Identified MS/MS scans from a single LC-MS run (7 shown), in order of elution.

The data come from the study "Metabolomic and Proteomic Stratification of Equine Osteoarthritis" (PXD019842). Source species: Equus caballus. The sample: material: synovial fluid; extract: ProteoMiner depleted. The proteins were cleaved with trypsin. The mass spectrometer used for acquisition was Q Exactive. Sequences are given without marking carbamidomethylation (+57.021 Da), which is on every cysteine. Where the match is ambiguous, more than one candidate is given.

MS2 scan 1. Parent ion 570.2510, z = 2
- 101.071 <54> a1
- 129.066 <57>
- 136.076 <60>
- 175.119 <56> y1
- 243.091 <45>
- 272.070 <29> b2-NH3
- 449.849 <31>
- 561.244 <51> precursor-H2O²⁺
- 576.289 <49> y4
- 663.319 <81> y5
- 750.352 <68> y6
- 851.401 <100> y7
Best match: QCTSSTWNR (99%)
Modified residues: only the fixed ones
Cleavages seen: 5 of 8
From protein: Basement membrane-specific heparan sulfate proteoglycan core protein (HSPG2, F7DMY7)
Organism: Equus caballus
Precursor neutral mass: 1138.487 Da

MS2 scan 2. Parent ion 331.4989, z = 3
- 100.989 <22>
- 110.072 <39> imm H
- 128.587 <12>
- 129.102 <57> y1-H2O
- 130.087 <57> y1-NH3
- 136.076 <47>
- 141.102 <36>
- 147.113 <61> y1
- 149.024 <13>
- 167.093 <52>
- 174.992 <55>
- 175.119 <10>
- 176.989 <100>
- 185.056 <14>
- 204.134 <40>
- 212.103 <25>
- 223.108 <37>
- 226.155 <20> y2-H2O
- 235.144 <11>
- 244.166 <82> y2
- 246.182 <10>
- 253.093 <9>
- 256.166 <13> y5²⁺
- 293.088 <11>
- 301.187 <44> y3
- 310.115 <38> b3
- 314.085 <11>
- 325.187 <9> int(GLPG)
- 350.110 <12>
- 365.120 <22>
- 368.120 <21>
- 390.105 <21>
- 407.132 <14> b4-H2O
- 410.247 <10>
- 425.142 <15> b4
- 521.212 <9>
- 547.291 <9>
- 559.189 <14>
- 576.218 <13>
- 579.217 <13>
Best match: DGHDGLPGPK (98%)
Modified residues: none
Cleavages seen: 6 of 9
Precursor neutral mass: 991.475 Da

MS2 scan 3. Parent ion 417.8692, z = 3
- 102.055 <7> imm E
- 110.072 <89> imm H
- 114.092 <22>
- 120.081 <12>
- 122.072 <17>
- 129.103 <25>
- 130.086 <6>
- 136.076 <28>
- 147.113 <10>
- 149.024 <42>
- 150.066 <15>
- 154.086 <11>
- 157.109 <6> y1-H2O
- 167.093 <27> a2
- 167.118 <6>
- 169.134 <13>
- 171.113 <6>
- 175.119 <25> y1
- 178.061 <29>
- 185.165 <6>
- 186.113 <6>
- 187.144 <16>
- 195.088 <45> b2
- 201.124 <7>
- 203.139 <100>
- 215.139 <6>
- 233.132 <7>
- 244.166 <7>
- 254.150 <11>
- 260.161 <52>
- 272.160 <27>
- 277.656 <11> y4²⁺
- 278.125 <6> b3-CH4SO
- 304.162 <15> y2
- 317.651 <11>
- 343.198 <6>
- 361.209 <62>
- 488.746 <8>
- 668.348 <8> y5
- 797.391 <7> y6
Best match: GHM(ox)LENHIER (99%)
Modified residues: oxidation on M3
Cleavages seen: 6 of 9
From protein: Inter-alpha-trypsin inhibitor heavy chain H1 (ITIH1, A0A9L0S1S1)
Organism: Equus caballus
Precursor neutral mass: 1250.586 Da

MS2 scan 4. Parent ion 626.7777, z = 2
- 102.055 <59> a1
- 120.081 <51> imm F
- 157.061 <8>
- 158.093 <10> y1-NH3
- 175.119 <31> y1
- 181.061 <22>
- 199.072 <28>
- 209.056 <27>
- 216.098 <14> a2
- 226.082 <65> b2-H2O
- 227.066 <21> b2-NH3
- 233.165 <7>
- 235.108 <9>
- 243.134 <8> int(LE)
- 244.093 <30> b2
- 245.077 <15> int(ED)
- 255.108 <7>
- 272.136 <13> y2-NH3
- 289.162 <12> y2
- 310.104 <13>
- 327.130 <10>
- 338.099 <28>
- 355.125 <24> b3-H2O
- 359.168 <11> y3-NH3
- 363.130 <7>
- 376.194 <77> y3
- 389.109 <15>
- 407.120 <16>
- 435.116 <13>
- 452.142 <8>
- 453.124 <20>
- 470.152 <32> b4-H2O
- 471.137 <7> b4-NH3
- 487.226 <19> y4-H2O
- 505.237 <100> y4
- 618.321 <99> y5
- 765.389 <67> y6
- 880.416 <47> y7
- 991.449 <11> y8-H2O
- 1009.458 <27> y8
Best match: ENEDFLESNR (99%)
Modified residues: none
Cleavages seen: 8 of 9
From protein: Ceruloplasmin (CP, F6PQ46)
Organism: Equus caballus
Precursor neutral mass: 1251.541 Da

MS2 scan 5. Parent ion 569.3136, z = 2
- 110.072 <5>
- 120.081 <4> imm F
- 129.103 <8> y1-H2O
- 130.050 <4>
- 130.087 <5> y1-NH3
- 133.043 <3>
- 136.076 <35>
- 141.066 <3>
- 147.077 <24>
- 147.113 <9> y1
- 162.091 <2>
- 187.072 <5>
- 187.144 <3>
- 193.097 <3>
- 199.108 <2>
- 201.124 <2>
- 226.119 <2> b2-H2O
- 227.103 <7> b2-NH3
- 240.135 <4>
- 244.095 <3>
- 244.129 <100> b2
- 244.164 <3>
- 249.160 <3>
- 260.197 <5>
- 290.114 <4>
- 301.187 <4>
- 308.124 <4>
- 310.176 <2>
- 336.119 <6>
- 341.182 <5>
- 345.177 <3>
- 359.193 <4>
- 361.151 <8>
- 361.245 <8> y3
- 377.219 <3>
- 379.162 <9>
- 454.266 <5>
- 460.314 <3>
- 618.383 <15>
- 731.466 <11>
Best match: KDVDTAFLTK (90%)
Modified residues: none
Cleavages seen: 3 of 9
Precursor neutral mass: 1136.613 Da

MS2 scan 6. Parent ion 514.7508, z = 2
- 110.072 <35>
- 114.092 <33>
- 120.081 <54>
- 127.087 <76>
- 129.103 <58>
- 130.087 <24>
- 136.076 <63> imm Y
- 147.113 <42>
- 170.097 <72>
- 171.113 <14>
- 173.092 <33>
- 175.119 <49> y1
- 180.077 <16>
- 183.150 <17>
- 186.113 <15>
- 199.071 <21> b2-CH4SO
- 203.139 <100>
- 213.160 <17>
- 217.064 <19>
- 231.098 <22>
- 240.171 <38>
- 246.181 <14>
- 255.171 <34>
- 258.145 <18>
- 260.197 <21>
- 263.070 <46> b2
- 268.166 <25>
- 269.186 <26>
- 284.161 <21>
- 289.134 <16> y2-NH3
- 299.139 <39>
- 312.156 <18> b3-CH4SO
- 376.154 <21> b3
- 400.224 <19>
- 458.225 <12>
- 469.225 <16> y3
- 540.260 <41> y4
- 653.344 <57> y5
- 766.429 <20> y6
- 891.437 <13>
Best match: M(ox)DILAYMR (99%)
Modified residues: oxidation on M1
Cleavages seen: 5 of 7
From protein: Glutathione peroxidase (GPX3, A0A9L0SW24)
Organism: Equus caballus
Precursor neutral mass: 1027.487 Da

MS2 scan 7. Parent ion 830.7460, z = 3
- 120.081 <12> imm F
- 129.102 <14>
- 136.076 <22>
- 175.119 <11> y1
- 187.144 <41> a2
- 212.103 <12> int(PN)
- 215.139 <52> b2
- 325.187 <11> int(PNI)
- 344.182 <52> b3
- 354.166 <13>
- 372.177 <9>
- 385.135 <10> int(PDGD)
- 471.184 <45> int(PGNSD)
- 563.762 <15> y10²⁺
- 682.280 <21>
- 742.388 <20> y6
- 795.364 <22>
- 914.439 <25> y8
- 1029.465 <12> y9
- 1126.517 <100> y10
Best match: TLEIPGNSDPNIIPDGDFSSFVR (90%)
Modified residues: none
Cleavages seen: 7 of 22
From protein: C4a anaphylatoxin (LOC100059239, A0A9L0R7H5)
Organism: Equus caballus
Precursor neutral mass: 2489.216 Da